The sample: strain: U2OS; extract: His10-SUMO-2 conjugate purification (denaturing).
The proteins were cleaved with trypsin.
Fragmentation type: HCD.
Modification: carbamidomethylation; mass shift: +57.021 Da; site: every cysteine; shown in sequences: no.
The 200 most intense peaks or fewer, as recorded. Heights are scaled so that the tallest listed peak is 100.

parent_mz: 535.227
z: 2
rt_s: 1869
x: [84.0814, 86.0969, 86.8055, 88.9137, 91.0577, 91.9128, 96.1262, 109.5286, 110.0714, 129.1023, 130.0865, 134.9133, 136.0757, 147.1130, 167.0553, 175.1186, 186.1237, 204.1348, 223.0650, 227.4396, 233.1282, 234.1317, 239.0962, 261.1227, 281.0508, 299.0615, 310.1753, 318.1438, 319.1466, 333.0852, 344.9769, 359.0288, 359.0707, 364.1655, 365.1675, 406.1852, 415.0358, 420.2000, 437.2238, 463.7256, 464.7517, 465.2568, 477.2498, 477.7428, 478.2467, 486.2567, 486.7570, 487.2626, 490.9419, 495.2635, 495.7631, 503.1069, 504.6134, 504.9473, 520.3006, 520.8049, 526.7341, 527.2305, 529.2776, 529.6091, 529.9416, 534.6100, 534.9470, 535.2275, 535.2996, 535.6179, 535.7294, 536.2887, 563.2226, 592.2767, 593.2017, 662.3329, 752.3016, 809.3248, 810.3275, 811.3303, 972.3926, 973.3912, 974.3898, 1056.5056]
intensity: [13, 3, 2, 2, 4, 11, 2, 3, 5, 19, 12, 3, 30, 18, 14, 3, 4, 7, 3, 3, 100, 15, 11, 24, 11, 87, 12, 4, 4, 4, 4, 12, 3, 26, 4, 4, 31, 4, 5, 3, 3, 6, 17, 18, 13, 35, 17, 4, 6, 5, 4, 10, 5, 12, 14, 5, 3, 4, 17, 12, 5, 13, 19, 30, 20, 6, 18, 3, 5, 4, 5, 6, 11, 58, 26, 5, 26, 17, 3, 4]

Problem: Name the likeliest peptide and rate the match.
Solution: PYGCDLCGK
Posterior probability: 99%

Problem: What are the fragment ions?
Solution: 147.1130 y1, 204.1348 y2, 364.1655 y3, 477.2498 y4, 592.2767 y5, 752.3016 y6, 809.3248 y7, 972.3926 y8, 261.1227 b2, 318.1438 b3, 593.2017 b5, 129.1023 y1-18, 130.0865 y1-17, 186.1237 y2-18, 233.1282 a2, 535.2275 parent^2+, 333.0852 int GCD, 84.0814 imm(K-17), 86.0969 imm(L/I), 136.0757 imm(Y), 234.1317 a2 isotope, 365.1675 y3 isotope, 535.7294 parent^2+ isotope, 810.3275 y7 isotope, 811.3303 y7 2nd isotope, 973.3912 y8 isotope, 974.3898 y8 2nd isotope

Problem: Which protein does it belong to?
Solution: Zinc finger protein 317 (ZNF317, Q96PQ6), residues 445 to 453.

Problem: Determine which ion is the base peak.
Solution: The peak at m/z 233.1282 belongs to a2, i.e. the first 2 residues (PY), charge 1+, minus CO.

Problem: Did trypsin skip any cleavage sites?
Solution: There are none.

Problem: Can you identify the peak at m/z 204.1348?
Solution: What appears at m/z 204.1348 is y2, namely the last 2 residues (GK), charge 1+.